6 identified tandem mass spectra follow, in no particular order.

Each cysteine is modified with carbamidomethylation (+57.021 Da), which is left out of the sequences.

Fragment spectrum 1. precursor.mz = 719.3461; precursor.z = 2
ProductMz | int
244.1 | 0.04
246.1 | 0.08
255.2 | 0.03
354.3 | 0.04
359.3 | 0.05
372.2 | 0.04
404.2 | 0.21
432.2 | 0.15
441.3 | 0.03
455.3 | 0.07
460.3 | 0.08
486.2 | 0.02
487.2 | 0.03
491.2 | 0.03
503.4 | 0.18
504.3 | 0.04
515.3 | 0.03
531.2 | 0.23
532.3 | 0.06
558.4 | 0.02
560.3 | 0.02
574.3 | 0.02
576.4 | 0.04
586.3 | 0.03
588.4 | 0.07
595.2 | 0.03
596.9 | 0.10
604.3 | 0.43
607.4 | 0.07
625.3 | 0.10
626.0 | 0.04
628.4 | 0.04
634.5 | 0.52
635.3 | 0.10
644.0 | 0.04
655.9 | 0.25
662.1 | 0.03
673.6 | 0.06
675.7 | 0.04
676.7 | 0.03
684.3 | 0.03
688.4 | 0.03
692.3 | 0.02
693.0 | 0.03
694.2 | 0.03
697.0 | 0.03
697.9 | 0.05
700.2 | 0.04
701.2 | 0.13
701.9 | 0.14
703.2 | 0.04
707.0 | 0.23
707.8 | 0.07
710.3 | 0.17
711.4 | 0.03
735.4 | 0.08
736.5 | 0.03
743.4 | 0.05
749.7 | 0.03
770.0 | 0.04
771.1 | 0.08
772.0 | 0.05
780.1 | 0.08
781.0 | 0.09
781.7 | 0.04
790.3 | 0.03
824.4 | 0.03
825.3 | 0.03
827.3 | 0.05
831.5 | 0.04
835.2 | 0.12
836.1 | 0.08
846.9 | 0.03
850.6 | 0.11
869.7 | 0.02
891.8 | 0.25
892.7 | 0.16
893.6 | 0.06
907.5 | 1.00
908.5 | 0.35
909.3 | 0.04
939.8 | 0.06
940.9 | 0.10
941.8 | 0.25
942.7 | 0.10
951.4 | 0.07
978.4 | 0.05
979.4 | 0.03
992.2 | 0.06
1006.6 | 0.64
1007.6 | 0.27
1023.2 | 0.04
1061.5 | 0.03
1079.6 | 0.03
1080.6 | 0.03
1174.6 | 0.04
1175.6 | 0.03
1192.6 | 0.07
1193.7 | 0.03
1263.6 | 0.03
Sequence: GMGWVGDQFTIAR
Assignment confidence: confident
Competing matches: n/a
Chemical formula: C64H96N18O18S | Theoretical neutral mass: 1436.6871 Da | Precursor mass error: -6.5 ppm | Backbone bonds with an ion: 10 of 12
Explained peaks:
- 907.5: y8
- 1006.6: y9
- 908.5: y8 isotope
- 1007.6: y9 isotope
- 531.2: b5
- 404.2: a4
- 710.3: precursor-H2O²⁺
- 432.2: b4
- 850.6: y7
- 596.9: y10²⁺
- 625.3: y11²⁺
- 460.3: y4
- 246.1: b3 or y2
- 735.4: y6
- 607.4: y5
- 532.3: b5 isotope
- 359.3: y3
- 978.4: b9
- 831.5: b8
- 1079.6: b10
- 1061.5: b10-H2O
- 736.5: y6 isotope
- 979.4: b9 isotope
- 1263.6: b12
- 560.3: a6

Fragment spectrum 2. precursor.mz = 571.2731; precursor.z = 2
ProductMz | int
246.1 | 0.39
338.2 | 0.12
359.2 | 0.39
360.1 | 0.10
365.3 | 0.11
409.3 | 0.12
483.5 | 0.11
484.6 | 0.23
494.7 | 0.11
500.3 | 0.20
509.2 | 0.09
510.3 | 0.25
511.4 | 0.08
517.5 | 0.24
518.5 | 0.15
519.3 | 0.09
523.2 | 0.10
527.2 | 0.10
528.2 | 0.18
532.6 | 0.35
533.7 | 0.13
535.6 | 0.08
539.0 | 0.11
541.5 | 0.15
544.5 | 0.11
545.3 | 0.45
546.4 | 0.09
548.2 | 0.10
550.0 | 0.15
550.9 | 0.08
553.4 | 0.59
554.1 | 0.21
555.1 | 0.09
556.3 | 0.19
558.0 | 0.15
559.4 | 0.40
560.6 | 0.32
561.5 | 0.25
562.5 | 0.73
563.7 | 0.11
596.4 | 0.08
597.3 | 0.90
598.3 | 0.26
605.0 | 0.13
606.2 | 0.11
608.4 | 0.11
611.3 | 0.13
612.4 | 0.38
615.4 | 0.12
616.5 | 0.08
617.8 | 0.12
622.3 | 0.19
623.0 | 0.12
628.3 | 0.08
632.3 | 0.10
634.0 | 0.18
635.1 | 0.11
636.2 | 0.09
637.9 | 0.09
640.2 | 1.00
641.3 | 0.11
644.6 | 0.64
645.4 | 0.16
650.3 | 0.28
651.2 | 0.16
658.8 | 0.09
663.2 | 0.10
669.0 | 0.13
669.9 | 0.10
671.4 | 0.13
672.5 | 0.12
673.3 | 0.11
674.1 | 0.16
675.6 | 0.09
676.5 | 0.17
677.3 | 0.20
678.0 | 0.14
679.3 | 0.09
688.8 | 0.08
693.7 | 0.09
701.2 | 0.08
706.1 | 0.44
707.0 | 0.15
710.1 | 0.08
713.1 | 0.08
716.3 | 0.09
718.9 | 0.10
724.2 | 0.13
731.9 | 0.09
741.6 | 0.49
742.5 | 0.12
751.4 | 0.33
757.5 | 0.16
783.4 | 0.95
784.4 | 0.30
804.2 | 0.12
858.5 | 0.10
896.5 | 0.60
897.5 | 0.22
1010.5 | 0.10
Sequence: MNLWSTAYR
Assignment confidence: confident
Competing matches: n/a
Chemical formula: C51H76N14O14S | Theoretical neutral mass: 1140.5386 Da | Precursor mass error: -6.1 ppm | Backbone bonds with an ion: 7 of 8
Explained peaks:
- 783.4: y6
- 597.3: y5
- 562.5: precursor-H2O²⁺
- 896.5: y7
- 545.3: b4
- 359.2: b3
- 246.1: b2
- 784.4: y6 isotope
- 598.3: y5 isotope
- 510.3: y4
- 897.5: y7 isotope
- 528.2: b4-NH3
- 338.2: y2
- 409.3: y3
- 360.1: b3 isotope
- 632.3: b5
- 1010.5: y8
- 546.4: b4 isotope
- 716.3: b6-NH3
- 511.4: y4 isotope

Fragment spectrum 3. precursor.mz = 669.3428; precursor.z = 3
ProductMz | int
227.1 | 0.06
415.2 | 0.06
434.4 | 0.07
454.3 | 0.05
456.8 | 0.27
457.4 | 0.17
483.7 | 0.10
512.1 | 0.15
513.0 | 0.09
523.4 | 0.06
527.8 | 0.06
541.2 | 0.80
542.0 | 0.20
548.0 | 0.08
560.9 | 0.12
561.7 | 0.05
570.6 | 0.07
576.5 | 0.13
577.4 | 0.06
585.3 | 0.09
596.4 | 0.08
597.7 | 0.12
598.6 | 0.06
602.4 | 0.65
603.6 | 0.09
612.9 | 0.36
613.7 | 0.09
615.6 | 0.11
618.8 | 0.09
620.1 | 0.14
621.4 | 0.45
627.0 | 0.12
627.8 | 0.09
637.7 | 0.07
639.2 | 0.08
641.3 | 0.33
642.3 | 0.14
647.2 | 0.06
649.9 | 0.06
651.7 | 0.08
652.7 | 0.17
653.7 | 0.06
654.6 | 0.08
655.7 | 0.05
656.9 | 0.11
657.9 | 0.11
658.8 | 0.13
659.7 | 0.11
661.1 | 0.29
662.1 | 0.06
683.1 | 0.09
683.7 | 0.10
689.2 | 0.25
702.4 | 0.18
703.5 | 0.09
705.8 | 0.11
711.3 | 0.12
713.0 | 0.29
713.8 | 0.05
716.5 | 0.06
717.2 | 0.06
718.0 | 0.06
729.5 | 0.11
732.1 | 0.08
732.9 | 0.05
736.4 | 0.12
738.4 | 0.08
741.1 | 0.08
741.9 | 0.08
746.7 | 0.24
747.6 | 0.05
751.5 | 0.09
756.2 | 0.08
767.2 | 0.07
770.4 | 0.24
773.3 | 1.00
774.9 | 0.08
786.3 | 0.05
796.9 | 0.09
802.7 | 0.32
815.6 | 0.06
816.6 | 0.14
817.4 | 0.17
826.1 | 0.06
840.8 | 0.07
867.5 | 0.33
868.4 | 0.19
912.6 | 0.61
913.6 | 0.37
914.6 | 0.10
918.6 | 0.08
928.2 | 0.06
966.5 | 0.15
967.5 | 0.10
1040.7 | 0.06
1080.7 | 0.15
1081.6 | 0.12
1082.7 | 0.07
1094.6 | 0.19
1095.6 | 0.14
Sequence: REEPEPEVQPLSSQKPR
Assignment confidence: confident
Competing matches: n/a
Chemical formula: C85H140N26O30 | Theoretical neutral mass: 2005.0229 Da | Precursor mass error: -8.1 ppm | Backbone bonds with an ion: 8 of 16
Explained peaks:
- 912.6: y8
- 913.6: y8 isotope
- 641.3: b5
- 867.5: b7
- 456.8: y8²⁺
- 868.4: b7 isotope
- 1094.6: b9
- 702.4: y6
- 966.5: b8
- 642.3: b5 isotope
- 1095.6: b9 isotope
- 483.7: b8²⁺
- 967.5: b8 isotope
- 683.7: y12²⁺
- 703.5: y6 isotope
- 596.4: b10²⁺
- 738.4: b6
- 548.0: b9²⁺
- 570.6: y10²⁺
- 415.2: b3
- 815.6: y7
- 1040.7: y9

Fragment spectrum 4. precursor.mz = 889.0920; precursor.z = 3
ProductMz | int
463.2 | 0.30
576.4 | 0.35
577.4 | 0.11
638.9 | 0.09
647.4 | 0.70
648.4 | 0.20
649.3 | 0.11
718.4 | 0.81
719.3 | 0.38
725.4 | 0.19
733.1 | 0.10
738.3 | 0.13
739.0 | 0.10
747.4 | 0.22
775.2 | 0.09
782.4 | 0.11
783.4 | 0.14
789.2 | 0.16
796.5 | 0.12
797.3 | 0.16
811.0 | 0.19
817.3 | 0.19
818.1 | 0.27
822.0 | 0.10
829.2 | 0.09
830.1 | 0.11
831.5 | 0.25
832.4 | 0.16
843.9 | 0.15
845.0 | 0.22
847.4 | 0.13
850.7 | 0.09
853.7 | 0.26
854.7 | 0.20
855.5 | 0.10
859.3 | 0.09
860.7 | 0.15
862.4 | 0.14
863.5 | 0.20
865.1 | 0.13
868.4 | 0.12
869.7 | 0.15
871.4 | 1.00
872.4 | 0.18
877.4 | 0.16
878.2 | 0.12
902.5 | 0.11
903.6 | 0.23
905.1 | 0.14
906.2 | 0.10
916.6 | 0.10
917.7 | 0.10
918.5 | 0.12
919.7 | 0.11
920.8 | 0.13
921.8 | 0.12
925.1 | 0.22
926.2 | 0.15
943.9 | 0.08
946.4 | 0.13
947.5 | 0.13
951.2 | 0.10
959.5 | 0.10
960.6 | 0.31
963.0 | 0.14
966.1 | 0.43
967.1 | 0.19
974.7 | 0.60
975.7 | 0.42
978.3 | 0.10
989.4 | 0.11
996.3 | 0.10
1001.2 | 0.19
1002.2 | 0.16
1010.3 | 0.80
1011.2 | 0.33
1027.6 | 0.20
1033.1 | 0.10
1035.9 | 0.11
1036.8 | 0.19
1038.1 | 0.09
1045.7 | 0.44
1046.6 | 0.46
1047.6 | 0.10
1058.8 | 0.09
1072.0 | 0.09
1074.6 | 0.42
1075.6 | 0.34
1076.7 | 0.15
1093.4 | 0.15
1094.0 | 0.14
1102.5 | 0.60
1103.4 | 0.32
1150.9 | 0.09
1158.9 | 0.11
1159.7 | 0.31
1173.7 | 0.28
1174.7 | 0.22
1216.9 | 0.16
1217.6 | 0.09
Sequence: ESPDKFLEVCTWVDQIAALNDSK
Assignment confidence: confident
Competing matches: n/a
Chemical formula: C117H181N29O40S | Theoretical neutral mass: 2664.2741 Da | Precursor mass error: -7.5 ppm | Backbone bonds with an ion: 11 of 22
Explained peaks:
- 718.4: y7
- 1010.3: b17²⁺
- 647.4: y6
- 1102.5: b19²⁺
- 974.7: b16²⁺
- 1045.7: b18²⁺
- 1074.6: y10
- 719.3: y7 isotope
- 576.4: y5
- 1075.6: y10 isotope
- 463.2: y4
- 1173.7: y11
- 831.5: y8
- 925.1: y16²⁺
- 1174.7: y11 isotope
- 648.4: y6 isotope
- 1027.6: b9-H2O
- 811.0: y14²⁺
- 832.4: y8 isotope
- 860.7: y15²⁺
- 796.5: b13²⁺
- 577.4: y5 isotope
- 959.5: y9

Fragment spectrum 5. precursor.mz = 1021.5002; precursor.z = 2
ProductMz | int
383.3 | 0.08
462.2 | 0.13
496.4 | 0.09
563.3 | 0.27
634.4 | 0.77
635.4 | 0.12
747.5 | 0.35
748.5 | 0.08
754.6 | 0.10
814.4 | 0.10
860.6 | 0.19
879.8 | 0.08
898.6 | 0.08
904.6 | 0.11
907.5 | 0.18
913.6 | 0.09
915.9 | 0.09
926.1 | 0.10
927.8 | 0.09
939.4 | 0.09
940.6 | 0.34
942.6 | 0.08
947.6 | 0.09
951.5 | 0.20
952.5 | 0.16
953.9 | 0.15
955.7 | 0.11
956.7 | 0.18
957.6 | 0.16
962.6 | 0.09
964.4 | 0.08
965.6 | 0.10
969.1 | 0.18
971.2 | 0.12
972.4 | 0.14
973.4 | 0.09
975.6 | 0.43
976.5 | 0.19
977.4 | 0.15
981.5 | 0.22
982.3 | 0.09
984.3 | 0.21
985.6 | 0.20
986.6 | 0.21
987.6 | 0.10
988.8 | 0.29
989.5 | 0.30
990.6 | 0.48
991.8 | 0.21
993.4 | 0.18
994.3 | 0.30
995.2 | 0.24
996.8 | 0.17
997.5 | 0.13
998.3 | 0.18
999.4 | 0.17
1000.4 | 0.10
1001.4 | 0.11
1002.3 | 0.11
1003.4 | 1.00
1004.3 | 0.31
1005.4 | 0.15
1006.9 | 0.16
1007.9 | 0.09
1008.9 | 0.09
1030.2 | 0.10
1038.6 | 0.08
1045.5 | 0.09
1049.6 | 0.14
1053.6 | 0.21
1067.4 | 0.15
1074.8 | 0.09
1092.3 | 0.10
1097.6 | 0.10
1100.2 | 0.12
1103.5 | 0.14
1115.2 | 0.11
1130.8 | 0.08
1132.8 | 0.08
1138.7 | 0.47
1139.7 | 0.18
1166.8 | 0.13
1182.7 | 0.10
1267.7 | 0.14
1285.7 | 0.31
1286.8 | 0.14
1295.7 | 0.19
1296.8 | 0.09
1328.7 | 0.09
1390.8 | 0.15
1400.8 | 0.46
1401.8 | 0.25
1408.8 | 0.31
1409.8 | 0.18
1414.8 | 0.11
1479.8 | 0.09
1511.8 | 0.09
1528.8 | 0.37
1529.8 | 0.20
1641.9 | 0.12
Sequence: EVTALQDFYDLLATDATR
Assignment confidence: confident
Competing matches: n/a
Chemical formula: C90H140N22O32 | Theoretical neutral mass: 2041.0004 Da | Precursor mass error: -7.1 ppm | Backbone bonds with an ion: 12 of 17
Explained peaks:
- 634.4: y6
- 1138.7: y10
- 1400.8: y12
- 975.6: y9
- 1528.8: y13
- 747.5: y7
- 1408.8: b12
- 1285.7: y11
- 563.3: y5
- 1401.8: y12 isotope
- 1529.8: y13 isotope
- 976.5: y9 isotope
- 860.6: y8
- 1295.7: b11
- 907.5: y16²⁺
- 1139.7: y10 isotope
- 1409.8: b12 isotope
- 1390.8: b12-H2O
- 1286.8: y11 isotope
- 1049.6: b9-H2O
- 462.2: y4
- 1641.9: y14
- 635.4: y6 isotope
- 904.6: b8
- 1182.7: b10
- 1296.8: b11 isotope
- 1479.8: b13
- 1511.8: y13-NH3
- 496.4: b5-H2O
- 748.5: y7 isotope
- 383.3: b4-H2O

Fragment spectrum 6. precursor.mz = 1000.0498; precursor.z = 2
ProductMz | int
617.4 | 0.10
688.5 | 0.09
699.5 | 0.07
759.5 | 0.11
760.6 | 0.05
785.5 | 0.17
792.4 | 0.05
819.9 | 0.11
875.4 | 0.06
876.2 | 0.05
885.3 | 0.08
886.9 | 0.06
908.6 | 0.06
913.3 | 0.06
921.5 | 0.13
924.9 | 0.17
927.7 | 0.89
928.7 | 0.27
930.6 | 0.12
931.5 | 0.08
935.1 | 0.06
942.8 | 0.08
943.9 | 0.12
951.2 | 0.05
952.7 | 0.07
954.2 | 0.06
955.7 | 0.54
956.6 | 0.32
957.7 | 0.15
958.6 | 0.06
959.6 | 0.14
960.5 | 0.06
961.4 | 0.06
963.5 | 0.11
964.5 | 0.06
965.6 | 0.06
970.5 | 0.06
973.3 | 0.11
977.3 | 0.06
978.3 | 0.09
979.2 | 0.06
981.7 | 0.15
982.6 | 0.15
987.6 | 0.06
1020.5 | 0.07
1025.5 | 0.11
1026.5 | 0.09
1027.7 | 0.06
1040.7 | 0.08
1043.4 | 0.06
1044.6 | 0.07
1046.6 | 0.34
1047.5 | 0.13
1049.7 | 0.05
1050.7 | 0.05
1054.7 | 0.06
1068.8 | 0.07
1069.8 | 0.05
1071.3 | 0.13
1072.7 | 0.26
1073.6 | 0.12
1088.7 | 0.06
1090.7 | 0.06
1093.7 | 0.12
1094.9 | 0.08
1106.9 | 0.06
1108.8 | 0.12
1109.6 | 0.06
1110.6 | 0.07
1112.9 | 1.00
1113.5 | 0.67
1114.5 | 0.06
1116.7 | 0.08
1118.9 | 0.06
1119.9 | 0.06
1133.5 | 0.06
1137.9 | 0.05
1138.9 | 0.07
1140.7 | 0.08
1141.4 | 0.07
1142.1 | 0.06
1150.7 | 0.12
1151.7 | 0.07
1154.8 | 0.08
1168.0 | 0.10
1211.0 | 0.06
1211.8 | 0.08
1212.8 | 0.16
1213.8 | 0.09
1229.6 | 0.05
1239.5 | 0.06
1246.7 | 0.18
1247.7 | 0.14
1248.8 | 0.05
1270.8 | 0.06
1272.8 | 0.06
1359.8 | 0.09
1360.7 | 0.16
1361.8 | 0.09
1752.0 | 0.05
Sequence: IIVGEQFGDIPMGLQIIR
Assignment confidence: fairly confident
Competing matches: n/a
Chemical formula: C91H151N23O25S | Theoretical neutral mass: 1998.0972 Da | Precursor mass error: -6.1 ppm | Backbone bonds with an ion: 6 of 17
Explained peaks:
- 927.7: y8
- 928.7: y8 isotope
- 1072.7: b10
- 1212.8: y11
- 959.6: b9
- 943.9: y17²⁺
- 1073.6: b10 isotope
- 759.5: a7
- 1213.8: y11 isotope
- 1359.8: y12
- 1040.7: y9
- 699.5: y6
- 1272.8: a12
- 960.5: b9 isotope
- 1054.7: b10-H2O

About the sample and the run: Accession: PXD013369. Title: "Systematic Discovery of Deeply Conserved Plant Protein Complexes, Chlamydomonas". The analysed material came from Chlamydomonas reinhardtii. The sample: run type: fraction series; strain: UTEX 2337 (cell wall-less); material: whole cells; extract: nuclear extract (CelLytic PN kit); method: size exclusion fractionation (BioSep-SEC-s4000), Orbitrap Fusion; fraction: 34. The sample was digested using trypsin. Fragment m/z values are accurate only to about 0.5.